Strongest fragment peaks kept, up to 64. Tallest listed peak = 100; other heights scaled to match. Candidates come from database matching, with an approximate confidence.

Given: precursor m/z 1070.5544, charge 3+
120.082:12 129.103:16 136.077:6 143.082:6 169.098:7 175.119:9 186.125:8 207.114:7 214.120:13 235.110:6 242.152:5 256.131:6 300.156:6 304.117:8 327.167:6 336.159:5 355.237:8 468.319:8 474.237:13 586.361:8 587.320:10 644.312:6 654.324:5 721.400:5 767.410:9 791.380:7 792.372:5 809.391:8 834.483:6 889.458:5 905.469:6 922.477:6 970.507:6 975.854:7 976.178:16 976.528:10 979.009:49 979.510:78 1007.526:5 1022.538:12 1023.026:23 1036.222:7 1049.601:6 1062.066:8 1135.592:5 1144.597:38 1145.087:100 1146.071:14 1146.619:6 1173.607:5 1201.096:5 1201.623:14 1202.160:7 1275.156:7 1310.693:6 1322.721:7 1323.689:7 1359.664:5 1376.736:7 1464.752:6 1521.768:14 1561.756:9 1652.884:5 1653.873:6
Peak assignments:
- 175.119: y1 +R
- 1464.752: y12
- 1521.768: y13 +G
- 979.009: y17++
- 1022.538: y18++ +S
- 1144.597: y20++ +PF
- 235.110: b2 +SF
- 336.159: b3 +T
- 809.391: b8
- 922.477: b9 +I
- 970.507: y17-NH3++
- 1135.592: y20-H2O++
- 644.312: b7-H2O
- 791.380: b8-H2O
- 207.114: a2
- 256.131: PAS internal
- 327.167: PASA internal
- 474.237: PASAF internal
- 587.320: PASAFI internal
- 120.082: imm F
- 979.510: y17++ isotope
Candidate peptides: {"SFTPASAFIPFSPPQIGPEEEHELLEALR": 0.90}
Mods: none
Molecular formula: C148H221N35O45
Calculated monoisotopic mass: 3208.6081 Da
Backbone bonds with an ion: 9 of 28
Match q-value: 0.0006
Neutral mass: 3208.641 Da
Residues whose order the peaks leave open: S1-F2, P4-F8, P10-F11, P13-I16, P18-L28

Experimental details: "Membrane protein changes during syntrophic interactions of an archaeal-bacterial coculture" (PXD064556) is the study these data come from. Species in the dataset: Nitratidesulfovibrio vulgaris str. Hildenborough and Methanococcus maripaludis S2. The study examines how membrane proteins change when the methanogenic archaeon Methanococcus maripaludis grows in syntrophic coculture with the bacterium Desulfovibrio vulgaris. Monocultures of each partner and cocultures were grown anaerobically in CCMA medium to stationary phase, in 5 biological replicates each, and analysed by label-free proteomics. Conditions of this sample: material: whole cells; medium: CCMA medium, anaerobic, 37 °C; time: stationary phase. Protease: trypsin. MS2 spectra: HCD, acquired on Orbitrap Exploris 480.